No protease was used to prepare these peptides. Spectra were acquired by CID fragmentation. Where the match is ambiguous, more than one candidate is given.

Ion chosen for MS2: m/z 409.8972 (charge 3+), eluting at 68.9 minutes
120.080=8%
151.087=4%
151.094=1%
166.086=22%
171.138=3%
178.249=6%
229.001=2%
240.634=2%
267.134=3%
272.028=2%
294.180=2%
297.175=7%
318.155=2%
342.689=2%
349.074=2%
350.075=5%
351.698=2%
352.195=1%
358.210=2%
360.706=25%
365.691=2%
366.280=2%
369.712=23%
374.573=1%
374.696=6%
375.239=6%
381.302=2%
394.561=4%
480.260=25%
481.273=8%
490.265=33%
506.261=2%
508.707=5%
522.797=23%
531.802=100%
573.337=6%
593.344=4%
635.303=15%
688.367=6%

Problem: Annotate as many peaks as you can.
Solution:
166.086,y(1)+
267.134,y(2)+
369.712,y(6)++
375.239,b(3)+
490.265,b(4)+
358.210,b(6)++
481.273,b(8)++
531.802,b(9)++
360.706,y(6)-H2O++
522.797,b(9)-H2O++
573.337,PKVFT internal
120.080,imm. F

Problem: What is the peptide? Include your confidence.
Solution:
  KVFDPKVFTF (confidence 0.99)
Likely interfering peptide: KTFEEIWKF (3+, m/z 409.89): y(2)+ 294.180, y(3)+ 480.260, b(4)+ 506.261, y(4)+ 593.344, b(5)+ 635.303